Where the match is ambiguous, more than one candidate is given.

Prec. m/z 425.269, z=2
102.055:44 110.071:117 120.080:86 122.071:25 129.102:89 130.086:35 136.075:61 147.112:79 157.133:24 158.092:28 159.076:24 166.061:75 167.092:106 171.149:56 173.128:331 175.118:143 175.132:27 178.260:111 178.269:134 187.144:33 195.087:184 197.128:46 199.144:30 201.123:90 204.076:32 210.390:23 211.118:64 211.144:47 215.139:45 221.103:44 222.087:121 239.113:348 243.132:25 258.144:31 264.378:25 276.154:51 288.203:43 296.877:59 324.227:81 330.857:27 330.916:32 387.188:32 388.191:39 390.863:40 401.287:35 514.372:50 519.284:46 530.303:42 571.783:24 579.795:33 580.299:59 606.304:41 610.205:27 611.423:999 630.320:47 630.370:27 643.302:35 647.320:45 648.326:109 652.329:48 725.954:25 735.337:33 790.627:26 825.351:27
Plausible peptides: {"THPLLIR": 0.98}
Mods: none
Elemental formula: C39H68N12O9
Calculated mass: 848.5232 Da
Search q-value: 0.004
Order not shown by the fragments: T1-H2
Matched peaks: {"110.07": "immonium H", "158.09": "y1-NH3", "175.12": "y1", "211.12": "a2", "221.10": "b2-H2O", "239.11": "b2", "288.20": "y2", "324.23": "internal PLL", "401.29": "y3", "514.37": "y4", "611.42": "y5"}

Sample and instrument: Conditions of this sample: organism: Papio (baboon). Protein digestion was performed with trypsin. Acquisition details: instrument Orbitrap Fusion Lumos, fragmentation HCD.